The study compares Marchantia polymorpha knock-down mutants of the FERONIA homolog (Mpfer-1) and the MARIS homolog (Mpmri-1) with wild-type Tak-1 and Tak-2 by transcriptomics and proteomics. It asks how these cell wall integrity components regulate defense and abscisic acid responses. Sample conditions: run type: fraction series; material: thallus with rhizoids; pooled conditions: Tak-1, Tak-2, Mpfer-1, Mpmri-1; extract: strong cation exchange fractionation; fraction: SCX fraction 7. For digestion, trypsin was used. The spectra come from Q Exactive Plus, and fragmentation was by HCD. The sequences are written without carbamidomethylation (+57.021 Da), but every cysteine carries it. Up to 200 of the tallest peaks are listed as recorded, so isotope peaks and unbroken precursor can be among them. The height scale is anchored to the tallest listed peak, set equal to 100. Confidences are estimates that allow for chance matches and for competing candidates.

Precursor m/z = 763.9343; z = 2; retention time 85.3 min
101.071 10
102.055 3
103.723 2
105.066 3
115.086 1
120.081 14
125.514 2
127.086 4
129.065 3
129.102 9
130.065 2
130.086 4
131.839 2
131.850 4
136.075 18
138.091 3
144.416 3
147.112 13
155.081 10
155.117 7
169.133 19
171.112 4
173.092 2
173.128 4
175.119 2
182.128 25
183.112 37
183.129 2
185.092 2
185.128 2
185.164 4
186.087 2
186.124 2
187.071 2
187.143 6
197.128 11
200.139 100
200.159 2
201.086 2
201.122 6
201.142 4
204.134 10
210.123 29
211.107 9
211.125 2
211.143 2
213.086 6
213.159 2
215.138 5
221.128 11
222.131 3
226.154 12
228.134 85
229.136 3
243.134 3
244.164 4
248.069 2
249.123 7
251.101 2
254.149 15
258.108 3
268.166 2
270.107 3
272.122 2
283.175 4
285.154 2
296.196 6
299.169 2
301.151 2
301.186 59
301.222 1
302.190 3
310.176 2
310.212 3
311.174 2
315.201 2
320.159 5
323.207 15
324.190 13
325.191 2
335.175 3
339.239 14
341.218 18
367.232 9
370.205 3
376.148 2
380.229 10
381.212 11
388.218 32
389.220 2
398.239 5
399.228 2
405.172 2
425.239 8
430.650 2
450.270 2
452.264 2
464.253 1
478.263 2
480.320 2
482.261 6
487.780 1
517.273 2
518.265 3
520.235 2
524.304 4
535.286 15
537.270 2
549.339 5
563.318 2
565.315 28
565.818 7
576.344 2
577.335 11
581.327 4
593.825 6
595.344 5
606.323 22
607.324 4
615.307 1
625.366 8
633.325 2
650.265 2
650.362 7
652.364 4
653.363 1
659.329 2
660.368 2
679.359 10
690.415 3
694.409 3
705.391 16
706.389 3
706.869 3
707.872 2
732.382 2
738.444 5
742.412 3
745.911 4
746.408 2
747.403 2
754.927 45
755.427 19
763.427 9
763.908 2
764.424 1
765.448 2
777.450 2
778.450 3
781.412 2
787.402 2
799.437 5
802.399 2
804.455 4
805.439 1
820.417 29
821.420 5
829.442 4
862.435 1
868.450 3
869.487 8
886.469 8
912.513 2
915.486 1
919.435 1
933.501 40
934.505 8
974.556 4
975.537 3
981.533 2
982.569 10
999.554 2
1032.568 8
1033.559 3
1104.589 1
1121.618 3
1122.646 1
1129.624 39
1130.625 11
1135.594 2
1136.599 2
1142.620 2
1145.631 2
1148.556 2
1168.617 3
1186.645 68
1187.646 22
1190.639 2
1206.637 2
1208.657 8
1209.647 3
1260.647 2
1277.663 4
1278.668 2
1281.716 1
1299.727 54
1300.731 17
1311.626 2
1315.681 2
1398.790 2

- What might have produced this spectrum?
  QVIGPVLDVAFSPGK, probability 99%

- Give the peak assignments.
  147.112: y1, 204.134: y2, 301.186: y3, 388.218: y4, 535.286: y5, 606.323: y6, 705.391: y7, 820.417: y8, 933.501: y9, 1032.568: y10, 1129.624: y11, 565.315: y11^2+, 1186.645: y12, 593.825: y12^2+, 1299.727: y13, 650.362: y13^2+, 1398.790: y14, 228.134: b2, 341.218: b3, 398.239: b4, 129.102: y1-18, 130.086: y1-17, 186.124: y2-18, 283.175: y3-18, 370.205: y4-18, 517.273: y5-18, 518.265: y5-17, 915.486: y9-18, 1281.716: y13-18, 210.123: b2-18, 211.107: b2-17, 323.207: b3-18, 324.190: b3-17, 380.229: b4-18, 381.212: b4-17, 478.263: b5-17, 576.344: b6-18, 577.335: b6-17, 690.415: b7-17, 804.455: b8-18, 805.439: b8-17, 974.556: b10-18, 1208.657: b12-18, 101.071: a1, 200.139: a2, 754.927: p-18^2+, 127.086: internal-GP-28, 155.081: internal-GP, 169.133: internal-PV-28, 171.112: internal-IG, 185.092: internal-SP, 185.164: internal-VI-28, 197.128: internal-PV, 213.159: internal-VI, 254.149: internal-GPV, 268.166: internal-IGP, 310.212: internal-PVL, 367.232: internal-VIGP, 425.239: internal-PVLD, 524.304: internal-PVLDV, 595.344: internal-PVLDVA, 120.081: immonium F, 211.125: b2-18 iso1, 229.136: b2 iso1, 302.190: y3 iso1, 325.191: b3-17 iso1, 389.220: y4 iso1, 565.818: y11^2+ iso1, 607.324: y6 iso1, 706.389: y7 iso1, 755.427: p-18^2+ iso1, 821.420: y8 iso1, 934.505: y9 iso1, 1130.625: y11 iso1, 1187.646: y12 iso1, 1300.731: y13 iso1

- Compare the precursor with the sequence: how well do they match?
  +2.4 ppm, based on a calculated m/z of 763.9325.

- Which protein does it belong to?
  ATP synthase subunit beta, chloroplastic (atpB, P06284), residues 23 to 37.

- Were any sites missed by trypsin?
  No missed cleavages.